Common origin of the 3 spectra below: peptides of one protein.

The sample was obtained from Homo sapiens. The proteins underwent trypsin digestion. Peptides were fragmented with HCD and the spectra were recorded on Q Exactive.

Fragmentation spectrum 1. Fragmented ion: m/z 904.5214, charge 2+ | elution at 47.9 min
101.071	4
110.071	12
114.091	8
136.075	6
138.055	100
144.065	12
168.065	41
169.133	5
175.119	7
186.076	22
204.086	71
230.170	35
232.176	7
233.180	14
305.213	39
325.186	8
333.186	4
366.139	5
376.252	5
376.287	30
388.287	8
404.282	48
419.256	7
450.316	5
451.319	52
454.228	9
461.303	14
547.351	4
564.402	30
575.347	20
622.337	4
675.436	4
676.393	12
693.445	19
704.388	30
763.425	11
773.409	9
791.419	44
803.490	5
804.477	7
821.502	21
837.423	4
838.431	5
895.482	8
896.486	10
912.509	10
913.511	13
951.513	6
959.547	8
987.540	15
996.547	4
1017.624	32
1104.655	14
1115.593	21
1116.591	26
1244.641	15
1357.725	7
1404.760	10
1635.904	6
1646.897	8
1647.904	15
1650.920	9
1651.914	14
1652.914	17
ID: (tmtpro)-VGNESPVQELK(tmtpro)
Probability correct: 99%
Fragment assignments: 101.071 imm(Q) | 305.213 intact tag | 325.186 internal PVQ | 376.287 a1 | 404.282 b1 | 451.319 y1 | 454.228 internal PVQE | 461.303 b2 | 547.351 a3 | 564.402 y2 | 575.347 b3 | 675.436 y3-H2O | 676.393 a4 | 693.445 y3 | 704.388 b4 | 763.425 a5 | 773.409 b5-H2O | 791.419 b5 | 803.490 y4-H2O | 804.477 y4-NH3 | 821.502 y4 | 959.547 a7 | 987.540 b7 | 1017.624 y6 | 1104.655 y7 | 1115.593 b8 | 1116.591 b8 isotope | 1244.641 b9 | 1357.725 b10 | 1404.760 y10

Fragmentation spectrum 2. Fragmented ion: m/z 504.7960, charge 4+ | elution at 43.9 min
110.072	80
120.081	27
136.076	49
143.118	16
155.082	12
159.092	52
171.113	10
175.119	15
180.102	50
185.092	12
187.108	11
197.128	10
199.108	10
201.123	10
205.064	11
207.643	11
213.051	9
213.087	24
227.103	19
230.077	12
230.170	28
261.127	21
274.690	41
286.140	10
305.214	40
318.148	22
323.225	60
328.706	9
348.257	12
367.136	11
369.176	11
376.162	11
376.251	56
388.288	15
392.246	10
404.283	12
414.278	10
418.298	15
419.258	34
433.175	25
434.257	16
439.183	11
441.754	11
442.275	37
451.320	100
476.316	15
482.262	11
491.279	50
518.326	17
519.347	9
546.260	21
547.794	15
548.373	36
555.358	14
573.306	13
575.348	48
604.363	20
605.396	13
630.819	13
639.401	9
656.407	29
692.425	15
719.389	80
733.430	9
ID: (tmtpro)-HLTPEPDIVASTK(tmtpro)
Probability correct: 99%
Fragment assignments: 110.072 imm(H) | 305.214 intact tag | 328.706 b3 2+ | 414.278 a1 | 439.183 internal PEPD | 441.754 b5 2+ | 442.275 b1 | 451.320 y1 | 547.794 b7 2+ | 555.358 b2 | 639.401 y3 | 656.407 b3 | 692.425 y4-H2O

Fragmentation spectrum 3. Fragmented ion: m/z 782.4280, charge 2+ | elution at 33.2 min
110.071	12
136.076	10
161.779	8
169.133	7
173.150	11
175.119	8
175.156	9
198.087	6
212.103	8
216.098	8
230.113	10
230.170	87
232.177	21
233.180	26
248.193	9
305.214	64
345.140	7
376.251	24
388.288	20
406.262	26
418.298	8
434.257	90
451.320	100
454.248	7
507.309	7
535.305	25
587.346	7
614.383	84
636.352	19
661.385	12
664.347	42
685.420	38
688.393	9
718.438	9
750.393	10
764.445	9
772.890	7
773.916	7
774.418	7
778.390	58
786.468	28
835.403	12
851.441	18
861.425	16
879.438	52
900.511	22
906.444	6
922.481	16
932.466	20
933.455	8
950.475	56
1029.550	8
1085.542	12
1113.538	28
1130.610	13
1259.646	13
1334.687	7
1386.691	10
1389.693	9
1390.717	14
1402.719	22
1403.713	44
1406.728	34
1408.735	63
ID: (tmtpro)-ETENTAYK(tmtpro)
Probability correct: 99%
Fragment assignments: 136.076 imm(Y) | 198.087 internal NT-H2O | 216.098 internal NT | 305.214 intact tag | 345.140 internal TEN | 406.262 a1 | 434.257 b1 | 451.320 y1 | 507.309 a2 | 535.305 b2 | 614.383 y2 | 636.352 a3 | 664.347 b3 | 685.420 y3 | 750.393 a4 | 773.916 parent-NH3 2+ | 774.418 parent-NH3 2+ isotope | 778.390 b4 | 786.468 y4 | 851.441 a5 | 861.425 b5-H2O | 879.438 b5 | 900.511 y5 | 922.481 a6 | 932.466 b6-H2O | 933.455 b6-NH3 | 950.475 b6 | 1029.550 y6 | 1085.542 a7 | 1113.538 b7 | 1130.610 y7

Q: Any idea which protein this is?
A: WD repeat-containing protein 44 (WDR44, Q5JSH3).

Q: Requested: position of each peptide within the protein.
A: ETENTAYK (38-45), VGNESPVQELK (46-56), HLTPEPDIVASTK (217-229).

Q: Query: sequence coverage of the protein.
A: Coverage: 32 of 913 residues, 4%.